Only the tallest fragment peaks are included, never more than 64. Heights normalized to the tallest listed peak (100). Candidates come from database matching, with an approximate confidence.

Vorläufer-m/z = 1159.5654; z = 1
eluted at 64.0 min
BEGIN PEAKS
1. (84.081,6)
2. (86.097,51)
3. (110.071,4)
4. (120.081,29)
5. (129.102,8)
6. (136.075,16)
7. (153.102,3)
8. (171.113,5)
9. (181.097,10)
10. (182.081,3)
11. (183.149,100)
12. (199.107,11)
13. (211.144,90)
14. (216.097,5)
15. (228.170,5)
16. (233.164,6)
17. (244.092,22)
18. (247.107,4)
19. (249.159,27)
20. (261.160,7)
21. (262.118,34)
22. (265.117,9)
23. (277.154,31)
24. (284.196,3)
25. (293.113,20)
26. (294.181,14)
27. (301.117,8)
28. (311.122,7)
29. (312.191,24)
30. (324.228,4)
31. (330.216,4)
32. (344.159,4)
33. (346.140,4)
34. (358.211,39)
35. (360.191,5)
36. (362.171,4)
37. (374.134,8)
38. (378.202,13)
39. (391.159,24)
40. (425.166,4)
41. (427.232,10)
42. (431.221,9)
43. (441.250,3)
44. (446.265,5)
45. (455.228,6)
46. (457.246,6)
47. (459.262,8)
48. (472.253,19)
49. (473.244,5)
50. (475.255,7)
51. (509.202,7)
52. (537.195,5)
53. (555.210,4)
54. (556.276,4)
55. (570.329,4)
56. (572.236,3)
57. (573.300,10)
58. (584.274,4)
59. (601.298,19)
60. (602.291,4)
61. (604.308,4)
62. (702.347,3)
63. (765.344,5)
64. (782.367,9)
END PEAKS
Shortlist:
1. IYTPIFNEY: almost certain, 99%
Modified residues: none
Elemental formula: C57H78N10O16
Theoretical neutral mass: 1158.5597 Da
Share of listed intensity explained: 47%
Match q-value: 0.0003
Protein match: ADP-ribosylation factor-like protein 2-binding protein (ARL2BP, Q9Y2Y0)
Observed mass: 1158.558 Da
Annotated peaks:
86.097: L/I immonium
120.081: F immonium
136.075: Y immonium
182.081: y_1
249.159: a_2
277.154: b_2
293.113: y_2-H2O
294.181: int. TPI-H2O
311.122: y_2
312.191: int. TPI
344.159: int. YTP-H2O
358.211: int. PIF
362.171: int. YTP
378.202: b_3
391.159: int. FNE
425.166: y_3
457.246: b_4-H2O
459.262: int. TPIF
472.253: int. PIFN
475.255: b_4
555.210: y_4-NH3
570.329: b_5-H2O
572.236: y_4
601.298: int. PIFNE
765.344: y_6-NH3
782.367: y_6

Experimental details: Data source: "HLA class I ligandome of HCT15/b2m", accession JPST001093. Organism of origin: Homo sapiens. HLA class I complexes immunoprecipitated from cells with W6/32 antibody; bound peptides eluted and analysed by LC-MS/MS on a Q Exactive. The experiment did not involve protease digestion of the sample. Mass spectrometer: Q Exactive.